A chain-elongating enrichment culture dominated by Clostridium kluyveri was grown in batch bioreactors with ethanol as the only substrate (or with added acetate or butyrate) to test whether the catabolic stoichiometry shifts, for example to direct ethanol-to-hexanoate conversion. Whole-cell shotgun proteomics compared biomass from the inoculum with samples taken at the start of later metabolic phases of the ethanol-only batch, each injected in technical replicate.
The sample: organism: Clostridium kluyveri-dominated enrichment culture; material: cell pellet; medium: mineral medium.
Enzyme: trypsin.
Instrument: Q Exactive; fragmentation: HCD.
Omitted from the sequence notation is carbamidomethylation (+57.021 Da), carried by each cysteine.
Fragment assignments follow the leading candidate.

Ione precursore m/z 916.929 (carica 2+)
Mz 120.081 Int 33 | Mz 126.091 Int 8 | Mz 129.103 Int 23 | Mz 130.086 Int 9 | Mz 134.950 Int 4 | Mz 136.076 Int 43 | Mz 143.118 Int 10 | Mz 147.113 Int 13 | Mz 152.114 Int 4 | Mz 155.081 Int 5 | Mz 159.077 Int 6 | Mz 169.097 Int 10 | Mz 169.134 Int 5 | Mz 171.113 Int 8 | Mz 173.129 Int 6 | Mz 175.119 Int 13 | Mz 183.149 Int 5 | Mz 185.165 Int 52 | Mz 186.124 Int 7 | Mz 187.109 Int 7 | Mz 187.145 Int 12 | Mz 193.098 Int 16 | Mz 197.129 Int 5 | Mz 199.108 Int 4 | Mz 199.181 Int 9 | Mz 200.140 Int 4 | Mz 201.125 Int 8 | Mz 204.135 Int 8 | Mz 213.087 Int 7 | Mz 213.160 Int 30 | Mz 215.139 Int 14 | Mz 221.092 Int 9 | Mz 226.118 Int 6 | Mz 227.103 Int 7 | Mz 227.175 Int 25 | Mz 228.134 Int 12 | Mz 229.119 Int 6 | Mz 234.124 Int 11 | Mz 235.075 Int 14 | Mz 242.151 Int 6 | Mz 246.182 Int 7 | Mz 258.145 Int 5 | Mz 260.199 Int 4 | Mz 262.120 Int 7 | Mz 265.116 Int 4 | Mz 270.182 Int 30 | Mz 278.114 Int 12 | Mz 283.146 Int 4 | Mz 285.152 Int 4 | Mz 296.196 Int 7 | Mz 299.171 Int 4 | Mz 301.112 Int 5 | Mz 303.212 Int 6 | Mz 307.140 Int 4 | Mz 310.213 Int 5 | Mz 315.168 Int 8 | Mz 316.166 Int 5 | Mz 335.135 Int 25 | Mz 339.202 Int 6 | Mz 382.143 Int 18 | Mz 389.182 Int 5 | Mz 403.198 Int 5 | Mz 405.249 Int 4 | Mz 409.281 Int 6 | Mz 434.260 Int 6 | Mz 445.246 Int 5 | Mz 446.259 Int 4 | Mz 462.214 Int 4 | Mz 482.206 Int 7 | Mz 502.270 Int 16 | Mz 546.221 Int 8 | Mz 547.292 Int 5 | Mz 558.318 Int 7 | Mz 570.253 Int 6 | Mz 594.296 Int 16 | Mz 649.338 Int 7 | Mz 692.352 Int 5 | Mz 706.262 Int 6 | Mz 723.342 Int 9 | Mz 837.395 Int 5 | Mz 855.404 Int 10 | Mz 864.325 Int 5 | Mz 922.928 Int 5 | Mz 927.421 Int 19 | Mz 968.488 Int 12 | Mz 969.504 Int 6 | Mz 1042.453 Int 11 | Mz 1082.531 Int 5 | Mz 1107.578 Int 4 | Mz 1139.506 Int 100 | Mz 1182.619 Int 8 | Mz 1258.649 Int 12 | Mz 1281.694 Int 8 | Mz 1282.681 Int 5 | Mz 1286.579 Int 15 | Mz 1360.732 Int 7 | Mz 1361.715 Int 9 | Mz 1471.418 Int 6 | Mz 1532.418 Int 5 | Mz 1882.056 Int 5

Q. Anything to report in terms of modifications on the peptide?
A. Negative.

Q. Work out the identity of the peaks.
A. 147.113 y1+ +K, 246.182 y2+ +V, 434.260 y4+ +ST, 594.296 y5+ +C, 723.342 y6+ +E, 927.421 y8+ +GF, 1042.453 y9+ +D, 1139.506 y10+ +P, 570.253 y10++, 1286.579 y11+ +F, 213.160 b2+ +VL, 270.182 b3+ +G, 547.292 b5+ +YN, 129.103 y1-H2O+, 130.086 y1-NH3+, 185.165 a2+, 335.135 int(GYN), 482.206 int(GYNF), 546.221 int(PDGFE), 120.081 Imm-F, 136.076 Imm-Y

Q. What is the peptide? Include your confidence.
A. VLGYNFPDGFECSTVK 99%

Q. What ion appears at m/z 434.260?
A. Peak at m/z 434.260, assigned y4+: the last 4 residues (STVK), charge 1+.

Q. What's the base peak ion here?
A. m/z 1139.506 is y10+: the last 10 residues (PDGFECSTVK), charge 1+.

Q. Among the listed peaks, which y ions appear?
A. y1, y2, y4, y5, y6, y8, y9, y10 and y11.

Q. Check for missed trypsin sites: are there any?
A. None were missed.